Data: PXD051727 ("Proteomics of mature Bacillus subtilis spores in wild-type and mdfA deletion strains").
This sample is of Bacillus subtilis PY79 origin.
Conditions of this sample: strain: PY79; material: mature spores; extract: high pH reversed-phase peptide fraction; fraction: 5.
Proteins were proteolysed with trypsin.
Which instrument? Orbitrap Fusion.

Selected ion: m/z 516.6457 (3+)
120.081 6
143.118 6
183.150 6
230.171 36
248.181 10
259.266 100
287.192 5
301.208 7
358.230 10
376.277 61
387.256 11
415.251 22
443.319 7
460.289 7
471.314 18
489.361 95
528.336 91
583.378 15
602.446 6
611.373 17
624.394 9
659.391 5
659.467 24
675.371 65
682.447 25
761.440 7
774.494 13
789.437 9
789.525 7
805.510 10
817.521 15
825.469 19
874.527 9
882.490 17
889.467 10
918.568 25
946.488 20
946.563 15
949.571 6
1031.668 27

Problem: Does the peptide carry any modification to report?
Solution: Yes, this peptide carries a TMT 6/10/11-plex tag on the N-terminus, oxidation on M5 and a TMT 6/10/11-plex tag on K11.

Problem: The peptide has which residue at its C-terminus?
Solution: Lysine, i.e. K.

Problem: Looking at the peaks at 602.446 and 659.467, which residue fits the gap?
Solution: They sit 57.021 apart, and that matches glycine (G) (residue mass 57.021).

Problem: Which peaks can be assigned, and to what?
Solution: 376.277 (y1 +K(+229.16)), 489.361 (y2 +L), 602.446 (y3 +I), 659.467 (y4 +G), 774.494 (y5 +D), 301.208 (b1 +(+229.16)-A), 358.230 (b2 +G), 471.314 (b3 +L), 528.336 (b4 +G), 675.371 (b5 +M(+15.99)), 889.467 (b7 +VD), 946.488 (b8 +G), 611.373 (b5-CH4SO), 825.469 (b7-CH4SO), 882.490 (b8-CH4SO), 443.319 (a3), 230.171 (intact tag)

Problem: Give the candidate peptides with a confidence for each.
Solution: (+229.16)-AGLGM(+15.99)VDGILK(+229.16)
Certainty: 0.99
Lower-ranked matches: -

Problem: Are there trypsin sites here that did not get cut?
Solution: No missed sites.

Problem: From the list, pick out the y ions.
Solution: y1, y2, y3, y4 and y5.